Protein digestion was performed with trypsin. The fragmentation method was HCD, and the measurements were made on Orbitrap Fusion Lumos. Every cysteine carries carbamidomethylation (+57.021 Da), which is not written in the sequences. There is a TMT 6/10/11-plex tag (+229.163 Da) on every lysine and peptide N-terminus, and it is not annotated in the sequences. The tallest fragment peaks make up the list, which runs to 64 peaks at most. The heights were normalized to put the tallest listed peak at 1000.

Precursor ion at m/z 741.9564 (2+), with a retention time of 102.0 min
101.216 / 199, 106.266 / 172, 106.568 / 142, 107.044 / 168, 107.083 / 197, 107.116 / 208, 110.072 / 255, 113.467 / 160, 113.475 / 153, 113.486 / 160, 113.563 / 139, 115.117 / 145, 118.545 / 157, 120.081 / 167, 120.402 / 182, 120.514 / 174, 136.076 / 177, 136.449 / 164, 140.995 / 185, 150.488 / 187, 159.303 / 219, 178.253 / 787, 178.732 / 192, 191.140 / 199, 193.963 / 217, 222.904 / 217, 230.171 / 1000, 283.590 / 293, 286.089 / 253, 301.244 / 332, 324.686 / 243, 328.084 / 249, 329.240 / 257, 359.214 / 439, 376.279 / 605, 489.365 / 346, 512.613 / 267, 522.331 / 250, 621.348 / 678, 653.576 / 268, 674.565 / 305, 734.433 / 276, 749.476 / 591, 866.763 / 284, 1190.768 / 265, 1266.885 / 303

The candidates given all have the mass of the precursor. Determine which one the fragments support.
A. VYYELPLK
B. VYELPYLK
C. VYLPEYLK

Option B.

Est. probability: 0.95
Ions assigned:
* 136.08 = Y immonium
* 230.17 = intact tag
* 301.24 = a1
* 329.24 = b1
* 376.28 = y1
* 489.37 = y2
* 621.35 = b3
* 734.43 = b4
* 749.48 = y4